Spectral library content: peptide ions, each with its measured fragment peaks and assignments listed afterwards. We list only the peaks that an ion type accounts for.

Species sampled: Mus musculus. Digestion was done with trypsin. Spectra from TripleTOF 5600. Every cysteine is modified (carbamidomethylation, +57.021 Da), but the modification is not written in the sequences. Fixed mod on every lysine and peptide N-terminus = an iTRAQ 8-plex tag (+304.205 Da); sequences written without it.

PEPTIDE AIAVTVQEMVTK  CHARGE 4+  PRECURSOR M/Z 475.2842
104.05 ... 188 "imm M"
228.13 ... 104 "internal VQ"
305.21 ... 260 "cleaved tag"
357.18 ... 94 "internal VQE"
376.24 ... 919 "b1"
451.32 ... 724 "y1"
489.34 ... 956 "b2"
532.38 ... 114 "a3"
552.37 ... 672 "y2"
560.37 ... 999 "b3"
651.43 ... 94 "y3"
659.43 ... 233 "b4"
742.48 ... 340 "b5-18"
760.49 ... 222 "b5"
841.56 ... 362 "b6-18"
859.54 ... 83 "b6"
Assignment confidence: confident